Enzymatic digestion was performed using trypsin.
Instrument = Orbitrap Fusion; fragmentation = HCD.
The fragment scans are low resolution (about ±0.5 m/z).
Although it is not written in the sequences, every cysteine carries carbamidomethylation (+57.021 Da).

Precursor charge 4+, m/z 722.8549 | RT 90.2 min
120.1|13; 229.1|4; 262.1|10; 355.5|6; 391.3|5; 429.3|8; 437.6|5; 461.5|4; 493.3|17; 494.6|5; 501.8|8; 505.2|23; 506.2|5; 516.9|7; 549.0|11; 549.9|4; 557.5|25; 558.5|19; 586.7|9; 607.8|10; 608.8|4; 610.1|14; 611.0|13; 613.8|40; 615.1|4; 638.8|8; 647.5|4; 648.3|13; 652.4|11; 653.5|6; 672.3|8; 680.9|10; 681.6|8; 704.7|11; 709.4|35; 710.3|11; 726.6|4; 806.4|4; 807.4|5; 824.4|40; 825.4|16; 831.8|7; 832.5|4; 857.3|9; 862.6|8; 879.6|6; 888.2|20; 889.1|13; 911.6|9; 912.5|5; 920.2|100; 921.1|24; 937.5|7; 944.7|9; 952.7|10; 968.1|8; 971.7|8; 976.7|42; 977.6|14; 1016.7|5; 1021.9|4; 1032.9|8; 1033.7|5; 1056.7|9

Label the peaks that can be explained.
{"262.1": "y_2 +SR", "391.3": "y_3 +E", "505.2": "y_4 +N", "652.4": "y_5 +F", "709.4": "y_6 +G", "824.4": "y_7 +D", "937.5": "y_8 +L", "704.7": "y_12 2+", "952.7": "y_16 2+", "1016.7": "y_17 2+ +Q", "857.3": "b_7", "429.3": "b_7 2+", "493.3": "b_8 2+ +Q", "557.5": "b_9 2+ +Q", "862.6": "b_14 2+", "920.2": "b_15 2+ +D", "976.7": "b_16 2+ +I", "806.4": "y_7-H2O", "807.4": "y_7-NH3", "879.6": "y_15-H2O 2+", "613.8": "b_10 2+ or b_15 3+", "120.1": "imm F", "506.2": "y_4 isotope", "653.5": "y_5 isotope", "825.4": "y_7 isotope"}

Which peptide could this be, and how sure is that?
M(ox)HRGETEQQIVRLEDILDGFNESR (0.99)